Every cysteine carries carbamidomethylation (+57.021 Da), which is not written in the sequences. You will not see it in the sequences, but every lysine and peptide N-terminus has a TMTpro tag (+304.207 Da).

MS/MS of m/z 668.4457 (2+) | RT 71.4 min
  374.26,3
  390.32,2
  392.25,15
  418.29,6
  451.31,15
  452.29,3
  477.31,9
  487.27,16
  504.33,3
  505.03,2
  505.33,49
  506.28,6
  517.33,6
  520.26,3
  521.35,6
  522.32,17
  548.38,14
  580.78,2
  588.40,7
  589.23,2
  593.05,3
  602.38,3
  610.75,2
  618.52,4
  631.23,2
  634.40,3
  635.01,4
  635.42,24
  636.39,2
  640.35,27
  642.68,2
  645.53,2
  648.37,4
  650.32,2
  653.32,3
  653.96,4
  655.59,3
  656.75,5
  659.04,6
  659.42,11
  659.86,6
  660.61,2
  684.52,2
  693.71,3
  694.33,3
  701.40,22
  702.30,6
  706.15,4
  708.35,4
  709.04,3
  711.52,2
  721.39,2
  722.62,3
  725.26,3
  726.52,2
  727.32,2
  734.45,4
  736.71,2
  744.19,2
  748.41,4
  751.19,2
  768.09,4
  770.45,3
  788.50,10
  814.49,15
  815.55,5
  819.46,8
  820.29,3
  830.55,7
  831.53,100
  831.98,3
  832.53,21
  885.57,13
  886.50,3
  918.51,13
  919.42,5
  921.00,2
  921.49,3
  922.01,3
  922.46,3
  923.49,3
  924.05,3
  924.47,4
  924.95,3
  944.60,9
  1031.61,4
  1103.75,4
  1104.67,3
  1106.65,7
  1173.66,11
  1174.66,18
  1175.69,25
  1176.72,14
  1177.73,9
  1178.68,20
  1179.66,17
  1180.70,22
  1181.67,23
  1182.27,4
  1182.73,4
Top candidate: LVALSPK
Conf.: 85%
Could also be: SIPVLAK, probability 5%
Another sequence also explains some of the peaks.
Calculated mass: 1334.8783 Da
Intensity explained: 22%
Bond coverage: 6 of 6
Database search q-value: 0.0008
Peak assignments (best match):
- 390.32: a_1
- 418.29: b_1
- 451.31: y_1
- 452.29: y_1 M+1
- 517.33: b_2
- 548.38: y_2
- 588.40: b_3
- 589.23: b_3 M+1
- 635.42: y_3
- 636.39: y_3 M+1
- 659.42: precursor-H2O++
- 701.40: b_4
- 702.30: b_4 M+1
- 748.41: y_4
- 788.50: b_5
- 819.46: y_5
- 820.29: y_5 M+1
- 885.57: b_6
- 886.50: b_6 M+1
- 918.51: y_6
- 919.42: y_6 M+1

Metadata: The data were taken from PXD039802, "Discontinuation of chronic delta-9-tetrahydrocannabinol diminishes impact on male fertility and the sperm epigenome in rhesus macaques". The sample is from Macaca mulatta. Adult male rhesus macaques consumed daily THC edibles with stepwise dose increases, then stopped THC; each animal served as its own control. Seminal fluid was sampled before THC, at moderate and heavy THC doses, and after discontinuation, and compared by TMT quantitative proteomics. Recorded for this sample: run type: fraction series; material: seminal fluid; mixed conditions: pre-THC, moderate THC, heavy THC and post-discontinuation samples plus pooled reference. Proteolysis: trypsin. Data were collected on Orbitrap Fusion. Fragment tolerance: 0.5 m/z.